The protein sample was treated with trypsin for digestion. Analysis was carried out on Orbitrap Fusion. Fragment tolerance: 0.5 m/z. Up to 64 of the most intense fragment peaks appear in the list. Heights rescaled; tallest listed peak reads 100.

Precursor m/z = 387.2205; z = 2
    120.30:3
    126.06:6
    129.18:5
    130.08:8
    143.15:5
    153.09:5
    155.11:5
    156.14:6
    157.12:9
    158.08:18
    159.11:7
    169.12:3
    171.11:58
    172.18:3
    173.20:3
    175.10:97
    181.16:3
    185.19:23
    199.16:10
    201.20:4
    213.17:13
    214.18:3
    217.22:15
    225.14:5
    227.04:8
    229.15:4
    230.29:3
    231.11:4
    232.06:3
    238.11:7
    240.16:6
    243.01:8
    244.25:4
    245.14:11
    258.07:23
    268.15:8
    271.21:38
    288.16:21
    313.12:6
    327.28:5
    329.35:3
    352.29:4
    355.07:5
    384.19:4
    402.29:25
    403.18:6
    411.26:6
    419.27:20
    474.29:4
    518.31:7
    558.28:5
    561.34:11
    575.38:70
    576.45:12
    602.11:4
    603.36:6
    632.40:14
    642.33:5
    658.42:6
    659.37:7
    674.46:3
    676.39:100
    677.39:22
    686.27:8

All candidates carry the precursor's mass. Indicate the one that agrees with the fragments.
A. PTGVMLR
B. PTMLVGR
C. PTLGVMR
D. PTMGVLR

Option: A; peptide: PTGVMLR. Number of matched b and y ions: 8 for A, 6 for B, 6 for C and 5 for D.

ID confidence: near certain, 99%
Annotation:
- 157.12: y1-H2O
- 158.08: y1-NH3
- 171.11: a2
- 175.10: y1
- 181.16: b2-H2O
- 199.16: b2
- 238.11: b3-H2O
- 271.21: y2-NH3
- 288.16: y2 or y5++
- 402.29: y3-NH3
- 403.18: y3-NH3 M+1
- 419.27: y3
- 518.31: y4
- 558.28: y5-NH3
- 575.38: y5
- 576.45: y5 M+1
- 658.42: y6-H2O
- 659.37: y6-NH3
- 676.39: y6
- 677.39: y6 M+1